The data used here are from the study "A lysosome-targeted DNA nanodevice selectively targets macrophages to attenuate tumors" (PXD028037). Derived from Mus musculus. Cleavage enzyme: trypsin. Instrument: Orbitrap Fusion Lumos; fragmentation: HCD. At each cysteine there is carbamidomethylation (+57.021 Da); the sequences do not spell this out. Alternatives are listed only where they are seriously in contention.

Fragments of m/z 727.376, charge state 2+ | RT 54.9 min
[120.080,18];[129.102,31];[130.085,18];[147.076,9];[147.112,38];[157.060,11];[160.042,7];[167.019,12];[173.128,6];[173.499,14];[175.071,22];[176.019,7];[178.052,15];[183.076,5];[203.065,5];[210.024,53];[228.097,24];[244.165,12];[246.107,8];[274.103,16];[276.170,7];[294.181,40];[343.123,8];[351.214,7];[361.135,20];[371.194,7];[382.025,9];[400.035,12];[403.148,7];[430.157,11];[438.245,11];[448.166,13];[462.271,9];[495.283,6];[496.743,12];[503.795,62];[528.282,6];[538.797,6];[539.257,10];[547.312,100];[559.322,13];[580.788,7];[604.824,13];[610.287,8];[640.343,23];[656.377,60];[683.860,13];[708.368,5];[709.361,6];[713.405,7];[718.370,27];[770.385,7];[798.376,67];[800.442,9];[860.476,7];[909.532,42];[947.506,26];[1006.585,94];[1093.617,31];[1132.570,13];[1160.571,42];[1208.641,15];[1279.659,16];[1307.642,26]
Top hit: SSADSPPRPPPAFK
Chance of being right: 99%
Molecular formula: C65H100N18O20; Intensity explained: 79%; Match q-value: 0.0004; Protein match: Reticulon-4 (Rtn4, Q99P72); Observed mass: 1452.737 Da
Ion assignments:
120.080,immonium F
129.102,y1-H2O
130.085,y1-NH3
147.076,a2
147.112,y1
157.060,b2-H2O
175.071,b2
203.065,int. DS
228.097,b3-H2O
246.107,b3
274.103,int. SAD
276.170,y2-H2O
294.181,y2
343.123,b4-H2O
351.214,int. PPR
361.135,b4
430.157,b5-H2O
438.245,int. SPPR
448.166,b5
462.271,y4
495.283,y9-NH3²⁺
496.743,b10²⁺
503.795,y9²⁺
538.797,y10-NH3²⁺
547.312,y10²⁺
559.322,y5
580.788,b12²⁺
604.824,y11²⁺
640.343,y12²⁺
656.377,y6
683.860,y13²⁺
718.370,p-H2O²⁺
798.376,b8
909.532,y8
1006.585,y9
1093.617,y10
1132.570,a12
1160.571,b12
1208.641,y11
1307.642,b13